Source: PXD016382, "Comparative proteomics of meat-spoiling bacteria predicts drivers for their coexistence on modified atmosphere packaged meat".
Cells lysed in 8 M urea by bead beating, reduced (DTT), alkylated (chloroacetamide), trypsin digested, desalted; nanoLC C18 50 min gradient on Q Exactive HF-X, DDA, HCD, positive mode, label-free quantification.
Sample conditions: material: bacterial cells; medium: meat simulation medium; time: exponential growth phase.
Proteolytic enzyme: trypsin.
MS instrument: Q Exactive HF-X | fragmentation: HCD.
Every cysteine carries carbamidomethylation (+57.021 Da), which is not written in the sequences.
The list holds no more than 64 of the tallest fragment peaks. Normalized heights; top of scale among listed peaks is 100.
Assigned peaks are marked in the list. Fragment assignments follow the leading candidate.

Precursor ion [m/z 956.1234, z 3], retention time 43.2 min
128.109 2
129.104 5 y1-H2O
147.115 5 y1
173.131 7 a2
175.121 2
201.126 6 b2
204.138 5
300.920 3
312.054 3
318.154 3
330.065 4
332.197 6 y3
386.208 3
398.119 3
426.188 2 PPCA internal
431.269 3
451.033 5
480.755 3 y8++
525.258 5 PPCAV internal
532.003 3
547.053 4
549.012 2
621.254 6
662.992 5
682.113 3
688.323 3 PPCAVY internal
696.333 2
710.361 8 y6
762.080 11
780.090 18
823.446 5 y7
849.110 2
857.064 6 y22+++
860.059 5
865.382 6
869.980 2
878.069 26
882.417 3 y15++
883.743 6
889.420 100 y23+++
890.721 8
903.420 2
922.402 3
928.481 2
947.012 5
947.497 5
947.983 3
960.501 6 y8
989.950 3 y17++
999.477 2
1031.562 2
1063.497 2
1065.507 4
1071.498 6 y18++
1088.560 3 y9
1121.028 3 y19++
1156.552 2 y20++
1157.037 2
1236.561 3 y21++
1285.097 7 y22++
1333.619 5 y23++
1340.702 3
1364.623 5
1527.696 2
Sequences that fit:
1) VTPPCAVYSQCGGCQLQHLSYQGQK (99%)
Modified residues: only the fixed ones
Chemical formula: C121H188N36O39S3
Monoisotopic mass: 2865.2997 Da
Mass error: +17.0 ppm
Intensity explained: 51%
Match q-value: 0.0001
Order taken from the database: V1-T2, S9-Q10, C11-L16, S20-Q22, G23-Q24